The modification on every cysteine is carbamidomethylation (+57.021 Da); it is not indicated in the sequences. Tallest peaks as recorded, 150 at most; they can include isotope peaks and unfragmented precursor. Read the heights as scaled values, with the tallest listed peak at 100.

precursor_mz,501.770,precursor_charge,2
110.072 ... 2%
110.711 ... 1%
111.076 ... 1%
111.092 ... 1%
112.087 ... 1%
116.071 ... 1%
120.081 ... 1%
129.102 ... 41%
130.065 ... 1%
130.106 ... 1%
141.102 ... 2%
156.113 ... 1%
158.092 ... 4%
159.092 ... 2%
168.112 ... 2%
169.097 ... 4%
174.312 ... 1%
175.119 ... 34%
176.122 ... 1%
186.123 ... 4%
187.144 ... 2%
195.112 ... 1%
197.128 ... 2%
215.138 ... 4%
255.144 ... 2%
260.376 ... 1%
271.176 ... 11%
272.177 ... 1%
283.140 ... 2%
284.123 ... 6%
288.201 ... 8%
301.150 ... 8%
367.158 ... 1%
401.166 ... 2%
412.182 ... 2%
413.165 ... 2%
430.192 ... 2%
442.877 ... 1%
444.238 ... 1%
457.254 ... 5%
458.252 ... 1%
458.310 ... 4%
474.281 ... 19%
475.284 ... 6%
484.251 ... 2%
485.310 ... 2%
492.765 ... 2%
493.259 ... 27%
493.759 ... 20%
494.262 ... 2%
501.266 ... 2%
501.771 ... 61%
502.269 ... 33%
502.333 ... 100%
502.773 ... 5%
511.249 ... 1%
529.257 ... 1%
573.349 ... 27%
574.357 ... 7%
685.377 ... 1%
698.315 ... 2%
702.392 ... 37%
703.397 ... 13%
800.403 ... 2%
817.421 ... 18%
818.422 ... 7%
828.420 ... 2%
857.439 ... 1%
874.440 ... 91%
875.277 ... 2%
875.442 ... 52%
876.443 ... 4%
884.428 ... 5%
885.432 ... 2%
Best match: KGDEVWLR [99%]
Modifications: none
Chemical formula: C45H71N13O13
Intensity explained: 74%
From protein: Complement C1q tumor necrosis factor-related protein 3 (C1QTNF3, Q9BXJ4)
Location: 214-221
Order not shown by the fragments: none
Peaks accounted for:
874.440  y7
501.771  precursor²⁺
875.442  y7 M+1
702.392  y5
175.119  y1
502.269  precursor²⁺ M+1
493.259  precursor-NH3²⁺
573.349  y4
493.759  precursor-NH3²⁺ M+1
474.281  y3
817.421  y6
703.397  y5 M+1
271.176  y2-NH3
301.150  b3
288.201  y2
574.357  y4 M+1
818.422  y6 M+1
475.284  y3 M+1
284.123  b3-NH3
457.254  y3-NH3
502.773  precursor²⁺ M+2
876.443  y7 M+2
186.123  b2
158.092  y1-NH3
169.097  b2-NH3
401.166  internal-GDEV
412.182  b4-H2O
283.140  b3-H2O
494.262  precursor-NH3²⁺ M+2
828.420  b7
413.165  b4-NH3
430.192  b4
698.315  b6-NH3
501.266  a5
492.765  precursor-H2O²⁺
168.112  b2-H2O
159.092  Imm-W
529.257  b5
511.249  b5-H2O
272.177  y2-NH3 M+1
176.122  y1 M+1
112.087  Imm-R-NH3

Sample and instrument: The sample was taken from Homo sapiens. Tandem mass spectra were obtained by HCD.